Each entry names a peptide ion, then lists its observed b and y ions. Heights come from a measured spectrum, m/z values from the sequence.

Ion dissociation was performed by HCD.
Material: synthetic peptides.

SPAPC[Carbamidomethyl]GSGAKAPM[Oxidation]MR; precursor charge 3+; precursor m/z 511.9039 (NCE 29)
[175.119, 55] "y1",[185.092, 322] "b2",[256.129, 183] "b3"
[275.627, 72] "y4 2+",[311.146, 14] "y5 2+",[511.250, 445] "y10 2+"
[550.248, 223] "y4",[591.265, 113] "y11 2+",[621.285, 94] "y5"
[639.791, 999] "y12 2+",[675.310, 324] "y13 2+",[723.836, 24] "y14 2+"
[749.380, 64] "y6",[785.325, 39] "b9",[1021.492, 18] "y10"

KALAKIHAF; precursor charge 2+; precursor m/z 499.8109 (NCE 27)
[166.086, 893] "y1",[200.139, 310] "b2",[237.123, 385] "y2"
[313.223, 137] "b3",[374.182, 432] "y3",[381.753, 519] "b7 2+"
[384.261, 159] "b4",[400.245, 162] "y7 2+",[417.271, 984] "b8 2+"
[435.763, 348] "y8 2+",[487.266, 121] "y4",[512.355, 62] "b5"
[615.361, 245] "y5",[625.440, 116] "b6",[686.398, 544] "y6"
[762.498, 248] "b7",[799.482, 916] "y7",[870.520, 999] "y8"

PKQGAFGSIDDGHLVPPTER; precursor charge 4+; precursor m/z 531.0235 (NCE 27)
[175.119, 61] "y1",[226.155, 77] "b2",[241.640, 22] "b5 2+"
[300.161, 497] "y5 2+",[315.174, 81] "b6 2+",[343.685, 14] "b7 2+"
[354.214, 16] "b3",[387.201, 62] "b8 2+",[405.209, 20] "y3"
[437.542, 232] "b13 3+",[443.743, 31] "b9 2+",[450.233, 39] "y12 3+"
[474.767, 46] "y8 2+",[475.237, 363] "b14 3+",[479.244, 33] "y13 3+"
[482.272, 79] "b5",[498.251, 32] "y14 3+",[501.256, 73] "b10 2+"
[502.262, 205] "y4",[503.277, 179] "y9 2+",[508.260, 242] "b15 3+"
[547.274, 46] "y15 3+",[558.770, 72] "b11 2+",[560.791, 83] "y10 2+"
[599.315, 999] "y5",[618.304, 506] "y11 2+",[629.341, 84] "b6"
[649.658, 24] "b19 3+",[655.810, 234] "b13 2+",[674.846, 227] "y12 2+"
[675.345, 256] "y19 3+",[686.362, 71] "b7",[698.383, 224] "y6"
[712.352, 184] "b14 2+",[718.362, 170] "y13 2+",[746.873, 254] "y14 2+"
[761.886, 134] "b15 2+",[773.394, 87] "b8",[811.467, 67] "y7"